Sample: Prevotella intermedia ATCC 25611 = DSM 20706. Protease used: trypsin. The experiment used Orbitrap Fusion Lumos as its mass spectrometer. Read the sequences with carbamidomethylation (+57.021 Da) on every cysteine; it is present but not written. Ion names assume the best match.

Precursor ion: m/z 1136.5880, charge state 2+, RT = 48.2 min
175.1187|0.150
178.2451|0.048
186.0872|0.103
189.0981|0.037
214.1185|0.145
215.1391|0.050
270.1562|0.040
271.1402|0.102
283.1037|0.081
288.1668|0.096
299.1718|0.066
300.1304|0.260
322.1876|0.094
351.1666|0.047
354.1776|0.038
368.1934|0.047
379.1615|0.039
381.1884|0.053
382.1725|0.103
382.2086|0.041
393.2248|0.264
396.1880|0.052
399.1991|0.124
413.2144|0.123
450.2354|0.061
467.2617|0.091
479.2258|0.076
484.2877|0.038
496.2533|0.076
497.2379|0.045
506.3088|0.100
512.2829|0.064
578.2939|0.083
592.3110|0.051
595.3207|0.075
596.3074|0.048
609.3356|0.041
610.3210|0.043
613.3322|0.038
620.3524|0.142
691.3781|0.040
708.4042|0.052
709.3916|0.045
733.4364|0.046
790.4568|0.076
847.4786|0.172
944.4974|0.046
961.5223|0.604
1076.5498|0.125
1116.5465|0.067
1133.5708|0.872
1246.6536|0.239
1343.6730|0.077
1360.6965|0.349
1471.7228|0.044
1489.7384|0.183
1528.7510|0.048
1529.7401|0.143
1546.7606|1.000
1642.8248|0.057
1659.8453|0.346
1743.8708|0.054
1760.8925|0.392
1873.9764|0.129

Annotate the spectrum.
| m/z | ion |
|---|---|
| 175.1187 | y1 |
| 322.1876 | y2 |
| 393.2248 | y3 |
| 506.3088 | y4 |
| 620.3524 | y5 |
| 733.4364 | y6 |
| 790.4568 | y7 |
| 847.4786 | y8 |
| 961.5223 | y9 |
| 1076.5498 | y10 |
| 1133.5708 | y11 |
| 1246.6536 | y12 |
| 1360.6965 | y13 |
| 1489.7384 | y14 |
| 1546.7606 | y15 |
| 1659.8453 | y16 |
| 1760.8925 | y17 |
| 1873.9764 | y18 |
| 214.1185 | b2 |
| 271.1402 | b3 |
| 399.1991 | b4 |
| 512.2829 | b5 |
| 613.3322 | b6 |
| 944.4974 | y9-NH3 |
| 1116.5465 | y11-NH3 |
| 1343.6730 | y13-NH3 |
| 1471.7228 | y14-H2O |
| 1528.7510 | y15-H2O |
| 1529.7401 | y15-NH3 |
| 1642.8248 | y16-NH3 |
| 1743.8708 | y17-NH3 |
| 381.1884 | b4-H2O |
| 382.1725 | b4-NH3 |
| 595.3207 | b6-H2O |
| 596.3074 | b6-NH3 |
| 708.4042 | b7-H2O |
| 709.3916 | b7-NH3 |
| 484.2877 | a5 |
| 186.0872 | internal GQ |
| 215.1391 | internal LT |
| 299.1718 | internal GQL |
| 300.1304 | internal NGQ |
| 413.2144 | internal NGQL |

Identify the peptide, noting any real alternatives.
{"VNGQLTLGENIGDNGGLNIAFR": "very high, 99%"}